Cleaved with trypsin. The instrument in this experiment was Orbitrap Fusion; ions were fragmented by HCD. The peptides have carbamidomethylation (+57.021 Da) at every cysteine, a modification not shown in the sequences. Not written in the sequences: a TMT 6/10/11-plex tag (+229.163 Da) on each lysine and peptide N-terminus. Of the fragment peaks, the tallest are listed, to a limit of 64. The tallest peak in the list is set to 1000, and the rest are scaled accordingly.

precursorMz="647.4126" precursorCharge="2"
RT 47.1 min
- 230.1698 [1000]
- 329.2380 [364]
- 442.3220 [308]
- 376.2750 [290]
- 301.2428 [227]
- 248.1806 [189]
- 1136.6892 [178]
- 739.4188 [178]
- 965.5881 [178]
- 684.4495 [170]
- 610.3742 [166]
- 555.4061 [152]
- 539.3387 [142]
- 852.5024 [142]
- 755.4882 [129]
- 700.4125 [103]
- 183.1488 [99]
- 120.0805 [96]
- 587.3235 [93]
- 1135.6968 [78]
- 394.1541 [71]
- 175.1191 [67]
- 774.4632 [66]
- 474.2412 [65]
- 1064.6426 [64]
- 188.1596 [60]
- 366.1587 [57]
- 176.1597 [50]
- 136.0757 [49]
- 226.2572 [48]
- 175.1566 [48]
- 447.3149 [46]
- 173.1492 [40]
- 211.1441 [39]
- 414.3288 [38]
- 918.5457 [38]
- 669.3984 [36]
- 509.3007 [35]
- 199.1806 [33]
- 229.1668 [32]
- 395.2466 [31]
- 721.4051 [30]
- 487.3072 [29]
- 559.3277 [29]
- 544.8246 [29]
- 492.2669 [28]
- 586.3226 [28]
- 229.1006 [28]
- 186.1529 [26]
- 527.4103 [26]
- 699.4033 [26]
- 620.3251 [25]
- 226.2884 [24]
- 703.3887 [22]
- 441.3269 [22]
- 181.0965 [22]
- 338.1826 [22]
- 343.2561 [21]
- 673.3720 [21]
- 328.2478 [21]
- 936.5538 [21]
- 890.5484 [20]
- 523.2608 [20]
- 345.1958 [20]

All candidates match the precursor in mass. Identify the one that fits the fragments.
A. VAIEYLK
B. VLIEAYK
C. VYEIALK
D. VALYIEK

B, that is, VLIEAYK. How many b and y ions match? 4 for A, 12 for B, 4 for C and 4 for D.

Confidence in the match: 0.99
Assignments:
Imm-Y	136.0757
cleaved tag	230.1698
a1	301.2428
b1	329.2380
y1	376.2750
a2	414.3288
b2	442.3220
a3	527.4103
y2	539.3387
b3	555.4061
y3	610.3742
b4	684.4495
y4-H2O	721.4051
y4	739.4188
b5	755.4882
y5	852.5024
a6	890.5484
b6	918.5457
y6	965.5881